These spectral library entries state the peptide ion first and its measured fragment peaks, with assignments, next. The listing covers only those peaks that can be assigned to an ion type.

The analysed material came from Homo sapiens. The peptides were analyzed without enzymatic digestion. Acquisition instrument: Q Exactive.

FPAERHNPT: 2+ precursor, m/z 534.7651
141.1023 : 34 <int. PA-CO>
169.0971 : 30 <int. PA>
217.1183 : 280 <y2>
245.1281 : 45 <b2>
331.1596 : 26 <y3>
369.6872 : 17 <b6++>
452.2249 : 43 <y8-H2O++>
452.7178 : 95 <y8-NH3++>
591.3010 : 40 <int. PAERH>
601.3072 : 52 <b5>
624.3188 : 62 <y5>
705.3413 : 292 <int. PAERHN>
738.3679 : 62 <b6>
753.3622 : 90 <y6>
807.3801 : 75 <y7-NH3>
824.4022 : 546 <y7>
835.3732 : 63 <b7-NH3>
852.4074 : 575 <b7>
921.4519 : 1000 <y8>
949.4574 : 58 <b8>
Conf.: 99%

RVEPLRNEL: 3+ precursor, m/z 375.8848
120.0807 : 31 <b2-NH3++>
132.1019 : 110 <y1>
228.1825 : 52 <a2>
256.1769 : 215 <b2>
357.2230 : 47 <a3>
371.2168 : 41 <y6++>
385.2195 : 351 <b3>
424.2524 : 36 <b7-H2O++>
482.2734 : 130 <b4>
513.2798 : 54 <y4-H2O>
531.2881 : 203 <y4>
610.3265 : 28 <int. PLRNE>
644.3699 : 106 <y5>
724.4034 : 32 <y6-NH3>
741.4261 : 147 <y6>
837.5098 : 85 <a7>
848.4818 : 59 <b7-NH3>
865.4999 : 386 <b7>
966.5460 : 1000 <a8>
994.5455 : 833 <b8>
Conf.: 99%